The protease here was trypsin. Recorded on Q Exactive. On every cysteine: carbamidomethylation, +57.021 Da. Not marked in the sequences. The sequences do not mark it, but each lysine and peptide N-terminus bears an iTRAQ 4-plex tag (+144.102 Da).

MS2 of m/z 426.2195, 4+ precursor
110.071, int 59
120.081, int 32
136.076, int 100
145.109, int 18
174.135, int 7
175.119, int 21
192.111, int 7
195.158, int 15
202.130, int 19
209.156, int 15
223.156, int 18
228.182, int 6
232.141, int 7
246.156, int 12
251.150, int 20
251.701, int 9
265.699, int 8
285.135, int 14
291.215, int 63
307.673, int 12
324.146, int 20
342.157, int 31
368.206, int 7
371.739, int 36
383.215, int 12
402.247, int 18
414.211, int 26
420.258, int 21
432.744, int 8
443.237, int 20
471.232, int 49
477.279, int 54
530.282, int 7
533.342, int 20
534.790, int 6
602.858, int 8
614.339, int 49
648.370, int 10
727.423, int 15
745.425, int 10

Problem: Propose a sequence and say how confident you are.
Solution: GPN[+0.9840]GYGFHLHGEK
Confidence in the match: strong

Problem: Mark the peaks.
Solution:
imm. H 110.071
imm. F 120.081
imm. Y 136.076
tag ion 145.109
a1 174.135
b1 202.130
internal HL-CO 223.156
internal HL 251.150
internal FH 285.135
y1 291.215
y4(2+) 307.673
internal GFH 342.157
y2-H2O 402.247
b3 414.211
y2 420.258
y6(2+) 432.744
a4 443.237
b4 471.232
y3 477.279
y8(2+) 534.790
y4 614.339
y5 727.423

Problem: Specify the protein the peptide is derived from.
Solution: Na(+)/H(+) exchange regulatory cofactor NHE-RF1 (Nherf1, P70441), residues 20 to 32 (not unique: other genes encoding it, 1).

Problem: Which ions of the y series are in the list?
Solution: y1, y2, y3, y4, y5, y6 and y8.

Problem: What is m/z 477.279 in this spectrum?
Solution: The peak at m/z 477.279 belongs to y3, i.e. the last 3 residues (GEK), charge 1+.